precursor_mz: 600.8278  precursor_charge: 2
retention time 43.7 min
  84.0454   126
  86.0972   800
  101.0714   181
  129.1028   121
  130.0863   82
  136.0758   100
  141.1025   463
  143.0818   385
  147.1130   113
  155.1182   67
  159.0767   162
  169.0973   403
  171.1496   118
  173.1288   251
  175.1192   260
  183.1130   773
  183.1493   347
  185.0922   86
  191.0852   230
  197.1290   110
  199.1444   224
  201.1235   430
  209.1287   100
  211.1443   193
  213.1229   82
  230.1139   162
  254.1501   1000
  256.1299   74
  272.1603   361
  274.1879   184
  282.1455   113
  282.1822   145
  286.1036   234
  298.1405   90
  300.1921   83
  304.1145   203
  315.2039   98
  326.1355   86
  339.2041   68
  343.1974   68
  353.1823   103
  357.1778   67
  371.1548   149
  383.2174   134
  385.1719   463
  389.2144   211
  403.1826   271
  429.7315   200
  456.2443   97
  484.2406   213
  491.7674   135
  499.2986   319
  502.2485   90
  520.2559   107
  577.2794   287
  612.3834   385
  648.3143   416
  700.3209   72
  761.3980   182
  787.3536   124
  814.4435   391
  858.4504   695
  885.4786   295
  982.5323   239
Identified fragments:
86.0972,imm(L/I)
129.1028,y1-H2O+
130.0863,y1-NH3+
141.1025,int. AP-CO
143.0818,int. AA
147.1130,y1+
159.0767,int. SA
169.0973,int. AP
173.1288,a2+
183.1130,b2-H2O+
183.1493,int. PL-CO
201.1235,b2+
211.1443,int. PL
230.1139,int. SAA
254.1501,b3-H2O+
272.1603,b3+
282.1822,int. APL
315.2039,a4+
339.2041,int. PLAG
343.1974,b4+
389.2144,y4+
429.7315,y9++
520.2559,y5+
577.2794,y6+
648.3143,y7+
761.3980,y8+
858.4504,y9+
Possible sequences:
  LSAAPLAGMGNAK: 0.99
Mods: none | Elemental formula: C51H89N15O16S | Explained intensity: 57% | Cleavages seen: 9 of 12 | Neutral mass: 1199.641 Da
Likely interfering peptide: SMPASDLPQVR/2 at m/z 600.80, with y1+ 175.1192, y2+ 274.1879, y4+ 499.2986, y5+ 612.3834, y7+ 814.4435, y8+ 885.4786, y9+ 982.5323

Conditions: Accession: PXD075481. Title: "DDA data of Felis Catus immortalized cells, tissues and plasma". The biological source of the sample is Felis catus. Recorded for this sample: material: brain tissue; health: healthy. The proteins had been digested by trypsin. For these measurements the instrument was Q Exactive HF and fragmentation was done by HCD.